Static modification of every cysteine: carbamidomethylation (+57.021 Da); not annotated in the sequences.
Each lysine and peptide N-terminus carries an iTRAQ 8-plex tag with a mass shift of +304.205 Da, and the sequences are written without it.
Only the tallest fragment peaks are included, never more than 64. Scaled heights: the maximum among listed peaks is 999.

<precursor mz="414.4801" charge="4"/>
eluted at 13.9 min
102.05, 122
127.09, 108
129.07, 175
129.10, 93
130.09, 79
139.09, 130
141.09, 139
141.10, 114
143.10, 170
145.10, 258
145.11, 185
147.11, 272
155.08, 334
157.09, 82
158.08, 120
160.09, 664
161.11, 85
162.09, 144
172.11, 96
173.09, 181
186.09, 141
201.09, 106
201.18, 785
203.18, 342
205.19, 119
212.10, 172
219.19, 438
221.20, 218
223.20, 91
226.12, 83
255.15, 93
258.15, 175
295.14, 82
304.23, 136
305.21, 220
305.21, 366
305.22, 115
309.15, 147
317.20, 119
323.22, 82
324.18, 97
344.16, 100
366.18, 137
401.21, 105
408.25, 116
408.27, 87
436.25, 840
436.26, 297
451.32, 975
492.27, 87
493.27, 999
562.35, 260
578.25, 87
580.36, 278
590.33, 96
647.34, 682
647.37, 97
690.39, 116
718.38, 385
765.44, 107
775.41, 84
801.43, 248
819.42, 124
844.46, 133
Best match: MGPGATAGGAEK
Confidence in the match: very strong
Modified residues: only the fixed ones
Chemical formula: C56[13C]14H119N19[15N]2O22S
Cleavages seen: 9 of 11
Taxon: Mus musculus
Observed mass: 1653.891 Da
Annotated peaks:
m/z 451.32: y1
m/z 580.36: y2
m/z 765.44: y5
m/z 436.25: b1
m/z 493.27: b2
m/z 590.33: b3
m/z 647.34: b4
m/z 718.38: b5
m/z 819.42: b6
m/z 562.35: y2-H2O
m/z 317.20: y3-H2O 2+
m/z 801.43: b6-H2O
m/z 408.25: a1
m/z 690.39: a5
m/z 186.09: int. AGG
m/z 212.10: int. GPG
m/z 226.12: int. PGA
m/z 102.05: Imm-E
m/z 305.21: whole tag

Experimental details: Species sampled: Mus musculus. The sample: material: cultured fibroblast cells; time: 24 h treatment; medium: DMEM with 10% fetal bovine serum; mixed in run: normal NIH-3T3 and Ras-transformed NIH-3T3 cells treated with vehicle (DMSO), geldanamycin, PU-H71 or pochoxime A. Peptides were generated by digestion with trypsin. MS instrument: TripleTOF 5600.